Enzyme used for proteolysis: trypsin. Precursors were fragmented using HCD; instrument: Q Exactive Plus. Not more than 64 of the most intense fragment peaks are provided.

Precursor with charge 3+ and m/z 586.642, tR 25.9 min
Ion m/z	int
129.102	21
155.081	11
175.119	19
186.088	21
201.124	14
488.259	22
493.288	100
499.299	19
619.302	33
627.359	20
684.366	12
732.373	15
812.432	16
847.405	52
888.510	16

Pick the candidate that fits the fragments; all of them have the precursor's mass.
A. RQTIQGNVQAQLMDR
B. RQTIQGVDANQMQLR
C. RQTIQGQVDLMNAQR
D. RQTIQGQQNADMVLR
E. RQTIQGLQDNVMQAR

C, namely RQTIQGQVDLMNAQR. Compare the matched b and y ions: 4 for A, 4 for B, 9 for C, 5 for D and 4 for E.

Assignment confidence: 0.99
Ions assigned: y1 at 175.119 | y4 at 488.259 | y5 at 619.302 | y6 at 732.373 | y7 at 847.405 | b4 at 499.299 | b5 at 627.359 | b6 at 684.366 | b7 at 812.432 | internal-QG at 186.088